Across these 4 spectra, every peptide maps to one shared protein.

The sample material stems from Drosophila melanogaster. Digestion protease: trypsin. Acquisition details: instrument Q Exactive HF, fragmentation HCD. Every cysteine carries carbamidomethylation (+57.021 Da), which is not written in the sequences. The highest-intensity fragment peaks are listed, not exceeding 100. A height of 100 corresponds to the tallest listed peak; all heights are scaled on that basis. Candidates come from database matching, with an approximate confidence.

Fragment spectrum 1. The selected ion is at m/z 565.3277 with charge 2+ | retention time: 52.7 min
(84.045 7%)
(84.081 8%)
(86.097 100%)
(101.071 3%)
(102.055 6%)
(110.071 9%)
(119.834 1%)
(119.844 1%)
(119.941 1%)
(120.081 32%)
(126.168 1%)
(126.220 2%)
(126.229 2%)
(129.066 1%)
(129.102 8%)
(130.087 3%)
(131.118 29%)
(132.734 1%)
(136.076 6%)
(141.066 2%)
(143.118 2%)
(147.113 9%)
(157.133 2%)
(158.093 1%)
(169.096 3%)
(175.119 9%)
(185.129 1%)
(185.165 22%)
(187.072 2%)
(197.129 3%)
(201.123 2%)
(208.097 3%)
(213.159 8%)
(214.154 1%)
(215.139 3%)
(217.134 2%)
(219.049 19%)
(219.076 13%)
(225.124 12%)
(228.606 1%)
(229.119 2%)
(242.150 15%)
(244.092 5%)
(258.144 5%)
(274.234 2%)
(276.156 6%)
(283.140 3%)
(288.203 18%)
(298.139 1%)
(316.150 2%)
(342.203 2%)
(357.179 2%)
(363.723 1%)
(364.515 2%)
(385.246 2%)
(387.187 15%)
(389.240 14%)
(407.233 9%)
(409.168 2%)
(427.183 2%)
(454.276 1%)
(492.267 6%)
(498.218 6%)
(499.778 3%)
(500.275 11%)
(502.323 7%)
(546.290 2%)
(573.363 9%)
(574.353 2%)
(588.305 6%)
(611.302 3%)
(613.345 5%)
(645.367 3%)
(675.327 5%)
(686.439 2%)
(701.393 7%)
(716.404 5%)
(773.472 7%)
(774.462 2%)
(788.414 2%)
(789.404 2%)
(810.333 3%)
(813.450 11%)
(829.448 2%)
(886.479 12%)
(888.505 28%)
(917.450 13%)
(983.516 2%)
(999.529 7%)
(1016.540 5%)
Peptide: LQDSLAIIEK (prob. 99%)
Assigned peaks: 147.113 -> y1, 276.156 -> y2, 389.240 -> y3, 502.323 -> y4, 573.363 -> y5, 686.439 -> y6, 773.472 -> y7, 888.505 -> y8, 242.150 -> b2, 357.179 -> b3, 129.102 -> y1-H2O, 130.087 -> y1-NH3, 258.144 -> y2-H2O, 999.529 -> y9-NH3, 499.778 -> y9-H2O²⁺, 500.275 -> y9-NH3²⁺, 225.124 -> b2-NH3, 427.183 -> b4-NH3, 611.302 -> b6-NH3, 214.154 -> a2, 298.139 -> internal DSL-H2O, 316.150 -> internal DSL, 385.246 -> internal SLAI, 387.187 -> internal DSLA, 84.045 -> immonium E-H2O, 84.081 -> immonium K-NH3, 86.097 -> immonium L/I, 101.071 -> immonium Q, 102.055 -> immonium E
Probably co-isolated: IVELEEELR, 2+, precursor 565.31. Ions: 175.119 -> y1, 213.159 -> b2, 288.203 -> y2, 342.203 -> b3, 546.290 -> y4, 675.327 -> y5, 788.414 -> y6

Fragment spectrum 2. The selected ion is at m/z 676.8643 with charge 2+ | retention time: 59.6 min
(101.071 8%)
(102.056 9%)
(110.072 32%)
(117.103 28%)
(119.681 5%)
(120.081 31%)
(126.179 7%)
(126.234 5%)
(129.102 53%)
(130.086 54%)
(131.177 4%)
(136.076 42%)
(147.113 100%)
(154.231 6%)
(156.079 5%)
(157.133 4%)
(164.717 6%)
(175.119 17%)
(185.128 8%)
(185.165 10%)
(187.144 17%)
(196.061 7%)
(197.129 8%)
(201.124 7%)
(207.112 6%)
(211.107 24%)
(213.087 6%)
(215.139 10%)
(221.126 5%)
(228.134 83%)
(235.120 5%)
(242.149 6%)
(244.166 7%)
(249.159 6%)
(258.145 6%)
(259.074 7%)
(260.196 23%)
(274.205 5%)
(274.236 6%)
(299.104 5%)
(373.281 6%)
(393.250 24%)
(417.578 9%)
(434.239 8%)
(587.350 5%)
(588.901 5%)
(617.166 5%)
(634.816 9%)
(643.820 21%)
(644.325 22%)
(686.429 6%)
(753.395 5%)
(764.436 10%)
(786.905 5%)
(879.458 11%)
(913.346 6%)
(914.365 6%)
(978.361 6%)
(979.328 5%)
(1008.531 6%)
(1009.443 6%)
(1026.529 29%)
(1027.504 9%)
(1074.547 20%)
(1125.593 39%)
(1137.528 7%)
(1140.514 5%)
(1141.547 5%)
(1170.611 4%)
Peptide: VQVFDSNGIFVK (prob. 99%)
Assigned peaks: 147.113 -> y1, 393.250 -> y3, 764.436 -> y7, 879.458 -> y8, 1026.529 -> y9, 1125.593 -> y10, 228.134 -> b2, 129.102 -> y1-H2O, 130.086 -> y1-NH3, 211.107 -> b2-NH3, 101.071 -> immonium Q, 120.081 -> immonium F

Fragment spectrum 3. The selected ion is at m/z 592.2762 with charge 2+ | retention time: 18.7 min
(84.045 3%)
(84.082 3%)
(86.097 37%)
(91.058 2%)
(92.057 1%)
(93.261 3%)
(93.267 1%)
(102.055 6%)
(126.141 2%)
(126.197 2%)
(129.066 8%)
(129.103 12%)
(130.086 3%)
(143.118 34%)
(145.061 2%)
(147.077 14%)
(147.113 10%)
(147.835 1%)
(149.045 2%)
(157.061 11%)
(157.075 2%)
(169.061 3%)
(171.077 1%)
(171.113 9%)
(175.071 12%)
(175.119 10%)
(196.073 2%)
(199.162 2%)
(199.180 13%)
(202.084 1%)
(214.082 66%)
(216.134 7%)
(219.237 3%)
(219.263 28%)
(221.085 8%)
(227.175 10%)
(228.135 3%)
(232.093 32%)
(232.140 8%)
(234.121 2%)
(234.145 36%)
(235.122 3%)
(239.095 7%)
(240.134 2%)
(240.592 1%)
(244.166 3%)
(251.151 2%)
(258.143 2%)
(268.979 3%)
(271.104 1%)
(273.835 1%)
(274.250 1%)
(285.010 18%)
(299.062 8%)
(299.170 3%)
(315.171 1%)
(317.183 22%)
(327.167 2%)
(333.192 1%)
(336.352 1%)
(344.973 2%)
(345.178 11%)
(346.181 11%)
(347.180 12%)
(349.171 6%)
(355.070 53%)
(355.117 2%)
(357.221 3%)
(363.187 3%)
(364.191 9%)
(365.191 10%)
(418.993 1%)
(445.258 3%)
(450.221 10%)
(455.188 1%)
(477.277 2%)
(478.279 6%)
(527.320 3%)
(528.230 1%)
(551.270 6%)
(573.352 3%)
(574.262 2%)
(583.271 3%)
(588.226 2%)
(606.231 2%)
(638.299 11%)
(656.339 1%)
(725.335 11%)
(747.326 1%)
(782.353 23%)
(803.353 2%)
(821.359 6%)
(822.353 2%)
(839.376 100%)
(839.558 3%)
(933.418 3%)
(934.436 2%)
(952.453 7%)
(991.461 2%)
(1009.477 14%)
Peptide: SSGLGGSSTTDSK (prob. 99%)
Assigned peaks: 147.113 -> y1, 234.145 -> y2, 349.171 -> y3, 450.221 -> y4, 551.270 -> y5, 638.299 -> y6, 725.335 -> y7, 782.353 -> y8, 839.376 -> y9, 952.453 -> y10, 1009.477 -> y11, 175.071 -> b2, 232.093 -> b3, 345.178 -> b4, 129.103 -> y1-H2O, 130.086 -> y1-NH3, 216.134 -> y2-H2O, 821.359 -> y9-H2O, 822.353 -> y9-NH3, 991.461 -> y11-H2O, 157.061 -> b2-H2O, 214.082 -> b3-H2O, 327.167 -> b4-H2O, 147.077 -> a2, 317.183 -> a4, 583.271 -> precursor-H2O²⁺, 143.118 -> internal GL-CO, 145.061 -> internal SG, 171.113 -> internal GL, 202.084 -> internal GGS, 228.135 -> internal GLG, 240.134 -> internal SGL-H2O, 258.143 -> internal SGL, 84.082 -> immonium K-NH3, 86.097 -> immonium L/I

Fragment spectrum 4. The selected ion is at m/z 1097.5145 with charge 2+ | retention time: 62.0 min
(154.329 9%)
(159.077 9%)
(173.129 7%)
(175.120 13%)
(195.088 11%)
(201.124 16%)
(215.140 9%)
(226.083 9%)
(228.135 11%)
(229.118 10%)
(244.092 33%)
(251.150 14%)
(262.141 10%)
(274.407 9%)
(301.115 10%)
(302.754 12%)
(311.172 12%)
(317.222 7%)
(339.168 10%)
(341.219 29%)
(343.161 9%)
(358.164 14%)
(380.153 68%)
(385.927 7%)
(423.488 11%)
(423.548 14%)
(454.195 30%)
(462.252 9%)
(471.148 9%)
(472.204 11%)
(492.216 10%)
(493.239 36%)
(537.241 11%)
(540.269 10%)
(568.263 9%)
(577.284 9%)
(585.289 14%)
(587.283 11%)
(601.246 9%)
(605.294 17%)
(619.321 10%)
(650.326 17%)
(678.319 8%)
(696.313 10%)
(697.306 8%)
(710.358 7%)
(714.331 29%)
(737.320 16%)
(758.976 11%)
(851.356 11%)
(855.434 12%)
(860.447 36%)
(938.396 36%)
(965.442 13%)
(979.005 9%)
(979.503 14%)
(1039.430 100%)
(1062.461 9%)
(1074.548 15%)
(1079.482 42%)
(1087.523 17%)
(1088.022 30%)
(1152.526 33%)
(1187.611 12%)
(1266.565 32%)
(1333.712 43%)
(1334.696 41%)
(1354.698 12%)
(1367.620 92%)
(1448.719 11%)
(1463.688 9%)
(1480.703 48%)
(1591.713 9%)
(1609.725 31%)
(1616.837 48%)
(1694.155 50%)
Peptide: ENLDLEITNITSNCDTVDK (prob. 99%)
Assigned peaks: 262.141 -> y2, 462.252 -> y4, 577.284 -> y5, 737.320 -> y6, 851.356 -> y7, 938.396 -> y8, 1039.430 -> y9, 1152.526 -> y10, 1266.565 -> y11, 1367.620 -> y12, 1480.703 -> y13, 1609.725 -> y14, 244.092 -> b2, 472.204 -> b4, 585.289 -> b5, 714.331 -> b6, 1463.688 -> y13-NH3, 1591.713 -> y14-H2O, 226.083 -> b2-H2O, 339.168 -> b3-H2O, 454.195 -> b4-H2O, 568.263 -> b5-NH3, 696.313 -> b6-H2O, 697.306 -> b6-NH3, 173.129 -> internal TV-CO, 201.124 -> internal TV, 215.140 -> internal IT, 228.135 -> internal NL, 229.118 -> internal LD, 343.161 -> internal NLD, 358.164 -> internal DLE

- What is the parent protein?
  Thin, isoform C (tn, B7YZK8).